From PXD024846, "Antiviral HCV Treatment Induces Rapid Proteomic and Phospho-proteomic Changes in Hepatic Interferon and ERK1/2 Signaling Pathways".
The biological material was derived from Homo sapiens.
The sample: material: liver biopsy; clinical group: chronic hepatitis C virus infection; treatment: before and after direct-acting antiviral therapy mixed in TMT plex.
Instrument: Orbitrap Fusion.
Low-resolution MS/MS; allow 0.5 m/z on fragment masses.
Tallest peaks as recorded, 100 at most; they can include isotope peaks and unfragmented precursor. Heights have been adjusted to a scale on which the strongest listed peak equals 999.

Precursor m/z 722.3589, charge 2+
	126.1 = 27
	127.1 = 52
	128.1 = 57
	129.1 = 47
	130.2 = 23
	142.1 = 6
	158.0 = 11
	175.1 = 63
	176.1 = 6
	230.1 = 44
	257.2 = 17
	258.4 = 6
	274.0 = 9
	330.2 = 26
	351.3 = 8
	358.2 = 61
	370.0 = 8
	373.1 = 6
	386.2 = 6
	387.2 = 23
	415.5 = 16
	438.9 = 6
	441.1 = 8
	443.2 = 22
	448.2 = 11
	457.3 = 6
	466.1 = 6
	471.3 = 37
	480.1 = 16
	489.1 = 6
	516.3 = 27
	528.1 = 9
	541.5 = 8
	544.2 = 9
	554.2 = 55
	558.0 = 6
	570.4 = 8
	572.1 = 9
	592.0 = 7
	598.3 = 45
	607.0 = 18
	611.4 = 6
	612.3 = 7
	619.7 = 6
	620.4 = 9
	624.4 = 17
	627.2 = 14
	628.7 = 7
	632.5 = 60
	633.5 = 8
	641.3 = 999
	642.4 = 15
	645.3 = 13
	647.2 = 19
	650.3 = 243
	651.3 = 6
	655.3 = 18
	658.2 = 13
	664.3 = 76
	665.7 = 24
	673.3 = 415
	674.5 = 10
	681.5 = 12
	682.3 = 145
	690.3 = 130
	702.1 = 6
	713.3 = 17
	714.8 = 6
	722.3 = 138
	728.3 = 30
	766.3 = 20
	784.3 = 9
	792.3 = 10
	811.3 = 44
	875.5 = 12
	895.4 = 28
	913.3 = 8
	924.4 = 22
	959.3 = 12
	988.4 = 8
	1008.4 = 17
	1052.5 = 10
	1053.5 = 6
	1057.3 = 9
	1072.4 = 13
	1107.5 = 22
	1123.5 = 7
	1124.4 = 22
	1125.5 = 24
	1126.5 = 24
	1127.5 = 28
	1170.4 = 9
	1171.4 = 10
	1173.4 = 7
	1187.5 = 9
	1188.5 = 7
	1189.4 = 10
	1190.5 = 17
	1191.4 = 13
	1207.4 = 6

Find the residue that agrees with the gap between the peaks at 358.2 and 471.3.
For a gap of 113.1, the match is leucine or isoleucine (L/I), with residue mass 113.1.

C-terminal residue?
Arginine [R].

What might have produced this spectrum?
[TMT6plex]-QIT[Phospho]M[Oxidation]EELVR [99%]

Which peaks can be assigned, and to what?
175.1 (y1), 330.2 (a1), 358.2 (b1), 387.2 (y3), 443.2 (a2), 471.3 (b2), 516.3 (y4), 554.2 (b3-H3PO4), 673.3 (prec-H3PO4²⁺)

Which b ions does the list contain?
b1 and b2.

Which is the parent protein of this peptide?
Plectin (PLEC, Q15149), residues 4028 to 4036.

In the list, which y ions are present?
y1, y3 and y4.